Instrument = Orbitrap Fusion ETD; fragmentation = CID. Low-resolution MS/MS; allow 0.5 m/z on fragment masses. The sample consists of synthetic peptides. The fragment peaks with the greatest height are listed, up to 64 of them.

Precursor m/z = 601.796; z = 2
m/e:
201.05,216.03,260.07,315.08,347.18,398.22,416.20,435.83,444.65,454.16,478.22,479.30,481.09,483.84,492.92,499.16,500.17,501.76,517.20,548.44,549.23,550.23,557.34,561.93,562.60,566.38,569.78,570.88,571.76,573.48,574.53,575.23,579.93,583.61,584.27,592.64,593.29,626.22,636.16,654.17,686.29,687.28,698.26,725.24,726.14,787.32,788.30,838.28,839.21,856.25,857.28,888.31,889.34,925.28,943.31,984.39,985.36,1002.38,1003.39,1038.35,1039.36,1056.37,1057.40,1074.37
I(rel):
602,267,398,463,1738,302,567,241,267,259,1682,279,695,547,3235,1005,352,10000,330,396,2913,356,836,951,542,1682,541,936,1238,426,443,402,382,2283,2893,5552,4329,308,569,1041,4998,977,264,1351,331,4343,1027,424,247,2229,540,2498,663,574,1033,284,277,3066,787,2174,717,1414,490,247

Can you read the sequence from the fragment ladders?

The precursor ion at m/z 601.796 carries charge 2+, so its neutral mass is 1201.577 Da.

y series, C-terminal end first, starting from the mass of water plus a proton (19.018):
y2 260.07: +241.05 = maybe K/Q + L/I; order not shown
y3 347.18: +87.11 = S
y4 478.22: +131.04 = M
y5 549.23: +71.01 = A
y6 686.29: +137.06 = H
y7 787.32: +101.03 = T
y8 888.31: +100.99 = T
y9 1002.38: +114.07 = N
Beyond the last y ion, up to the whole peptide (MH+): 200.20 = maybe A + E, or L/I + S, or T + V; order not shown

From the N-terminus, the b series, with one proton (1.007) as its origin:
b2 201.05: +200.04 = maybe A + E, or L/I + S, or T + V; order not shown
b3 315.08: +114.03 = N
b4 416.20: +101.12 = T
b5 517.20: +101.00 = T
b6 654.17: +136.97 = H
b7 725.24: +71.07 = A
b8 856.25: +131.01 = M
b9 943.31: +87.06 = S
b10 1056.37: +113.06 = L/I
Between the last b ion and the whole peptide (MH+ - H2O): 128.20 = K/Q

Partial sequence: [200.04 Da]NTTHAMSL(K/Q). L = Leu or Ile.

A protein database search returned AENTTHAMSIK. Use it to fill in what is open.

The gap of 200.04 is AE, calculated 200.080.
Total: 1201.576 Da calculated, 1201.577 Da from the precursor.

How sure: 99%
Ions assigned: 260.07 = y2; 347.18 = y3; 478.22 = y4; 549.23 = y5; 686.29 = y6; 787.32 = y7; 888.31 = y8; 444.65 = y8++; 1002.38 = y9; 501.76 = y9++; 566.38 = y10++; 201.05 = b2; 315.08 = b3; 416.20 = b4; 517.20 = b5; 654.17 = b6; 725.24 = b7; 856.25 = b8; 943.31 = b9; 1056.37 = b10; 984.39 = y9-H2O; 557.34 = y10-H2O++; 398.22 = b4-H2O; 499.16 = b5-H2O; 636.16 = b6-H2O; 838.28 = b8-H2O; 925.28 = b9-H2O; 1038.35 = b10-H2O; 626.22 = a6; 592.64 = p-H2O++; 479.30 = y4 iso1; 550.23 = y5 iso1; 687.28 = y6 iso1; 726.14 = b7 iso1; 788.30 = y7 iso1; 857.28 = b8 iso1; 889.34 = y8 iso1; 1003.39 = y9 iso1; 1057.40 = b10 iso1